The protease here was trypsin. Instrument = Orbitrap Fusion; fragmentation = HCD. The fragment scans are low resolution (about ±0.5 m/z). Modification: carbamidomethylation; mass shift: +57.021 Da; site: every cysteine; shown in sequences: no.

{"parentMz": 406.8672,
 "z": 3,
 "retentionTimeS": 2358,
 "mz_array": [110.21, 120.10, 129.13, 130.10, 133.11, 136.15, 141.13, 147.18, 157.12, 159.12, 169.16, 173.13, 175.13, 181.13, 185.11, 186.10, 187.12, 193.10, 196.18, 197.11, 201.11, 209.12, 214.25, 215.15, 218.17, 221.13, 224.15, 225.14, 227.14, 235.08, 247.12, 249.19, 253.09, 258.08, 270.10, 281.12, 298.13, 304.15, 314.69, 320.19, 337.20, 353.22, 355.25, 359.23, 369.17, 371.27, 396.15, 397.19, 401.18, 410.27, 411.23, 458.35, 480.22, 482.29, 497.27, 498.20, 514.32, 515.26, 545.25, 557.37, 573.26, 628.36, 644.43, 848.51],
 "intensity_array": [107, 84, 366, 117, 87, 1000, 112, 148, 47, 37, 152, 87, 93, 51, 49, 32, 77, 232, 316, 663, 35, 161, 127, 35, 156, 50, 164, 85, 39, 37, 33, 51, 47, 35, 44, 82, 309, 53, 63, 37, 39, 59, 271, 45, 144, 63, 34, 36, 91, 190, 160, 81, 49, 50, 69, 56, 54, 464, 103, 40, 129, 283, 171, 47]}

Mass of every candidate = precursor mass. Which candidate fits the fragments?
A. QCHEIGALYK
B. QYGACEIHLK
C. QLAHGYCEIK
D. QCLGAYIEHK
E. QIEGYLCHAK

The answer is E, QIEGYLCHAK.

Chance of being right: 99%
Peak identities: Imm-H = 110.21 | y1-H2O = 129.13 | Imm-Y = 136.15 | y1 = 147.18 | y2-NH3 = 201.11 | a2 = 214.25 | y2 = 218.17 | b2-H2O = 224.15 | y5²⁺ = 314.69 | y3-H2O = 337.20 | y3 = 355.25 | b3 = 371.27 | y6²⁺ = 396.15 | precursor-H2O³⁺ = 401.18 | b4-H2O = 410.27 | y4-H2O = 497.27 | y4 = 515.26 | b5-H2O = 573.26 | y5 = 628.36 | y7 = 848.51